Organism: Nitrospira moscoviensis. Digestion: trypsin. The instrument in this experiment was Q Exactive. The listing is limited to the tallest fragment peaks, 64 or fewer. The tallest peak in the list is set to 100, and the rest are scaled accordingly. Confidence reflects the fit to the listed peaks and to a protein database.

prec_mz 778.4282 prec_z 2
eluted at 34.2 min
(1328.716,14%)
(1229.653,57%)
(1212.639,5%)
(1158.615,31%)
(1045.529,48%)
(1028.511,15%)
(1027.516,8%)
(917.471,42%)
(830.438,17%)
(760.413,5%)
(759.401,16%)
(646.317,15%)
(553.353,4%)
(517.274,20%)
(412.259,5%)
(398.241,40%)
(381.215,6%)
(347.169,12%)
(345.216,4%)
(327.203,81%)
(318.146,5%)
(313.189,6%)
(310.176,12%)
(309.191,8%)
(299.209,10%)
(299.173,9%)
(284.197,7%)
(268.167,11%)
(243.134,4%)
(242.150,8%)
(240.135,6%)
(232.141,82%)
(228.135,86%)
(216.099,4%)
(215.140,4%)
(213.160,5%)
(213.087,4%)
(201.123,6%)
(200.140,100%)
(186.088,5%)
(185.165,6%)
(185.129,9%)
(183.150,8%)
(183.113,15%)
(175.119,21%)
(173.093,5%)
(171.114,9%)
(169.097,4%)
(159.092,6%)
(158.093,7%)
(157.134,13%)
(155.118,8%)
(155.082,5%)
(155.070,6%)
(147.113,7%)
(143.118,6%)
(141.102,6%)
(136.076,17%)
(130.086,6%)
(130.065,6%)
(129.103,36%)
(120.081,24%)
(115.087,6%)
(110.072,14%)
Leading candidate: NLVAIQSALEAVDGR (99%)
Mods: none; Elemental formula: C66H114N20O23; Intensity explained: 77%; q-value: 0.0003; Protein match: Small ribosomal subunit protein uS4 (rpsD, A0A0K2G9P3); Protein's organism: Nitrospira moscoviensis
Matched peaks:
(1328.716,14%) (y(13))
(1229.653,57%) (y(12))
(1212.639,5%) (unknown)
(1158.615,31%) (y(11))
(1045.529,48%) (y(10))
(1028.511,15%) (y(10)-NH3)
(1027.516,8%) (y(10)-H2O)
(917.471,42%) (y(9))
(830.438,17%) (y(8))
(760.413,5%) (unknown)
(759.401,16%) (y(7))
(646.317,15%) (y(6))
(553.353,4%) (unknown)
(517.274,20%) (y(5))
(412.259,5%) (internal VAIQ)
(398.241,40%) (b(4))
(381.215,6%) (b(4)-NH3)
(347.169,12%) (y(3))
(345.216,4%) (unknown)
(327.203,81%) (b(3))
(318.146,5%) (unknown)
(313.189,6%) (internal AIQ)
(310.176,12%) (b(3)-NH3)
(309.191,8%) (b(3)-H2O)
(299.209,10%) (a(3))
(299.173,9%) (unknown)
(284.197,7%) (internal LVA)
(268.167,11%) (unknown)
(243.134,4%) (internal LE)
(242.150,8%) (internal IQ)
(240.135,6%) (unknown)
(232.141,82%) (y(2))
(228.135,86%) (b(2))
(216.099,4%) (internal QS)
(215.140,4%) (internal LE-CO)
(213.160,5%) (internal LV)
(213.087,4%) (unknown)
(201.123,6%) (unknown)
(200.140,100%) (a(2))
(186.088,5%) (unknown)
(185.165,6%) (internal LV-CO)
(185.129,9%) (internal AI)
(183.150,8%) (unknown)
(183.113,15%) (unknown)
(175.119,21%) (y(1))
(173.093,5%) (unknown)
(171.114,9%) (internal VA)
(169.097,4%) (unknown)
(159.092,6%) (unknown)
(158.093,7%) (y(1)-NH3)
(157.134,13%) (internal AI-CO)
(155.118,8%) (unknown)
(155.082,5%) (unknown)
(155.070,6%) (unknown)
(147.113,7%) (unknown)
(143.118,6%) (internal VA-CO)
(141.102,6%) (unknown)
(136.076,17%) (unknown)
(130.086,6%) (unknown)
(130.065,6%) (unknown)
(129.103,36%) (unknown)
(120.081,24%) (unknown)
(115.087,6%) (unknown)
(110.072,14%) (unknown)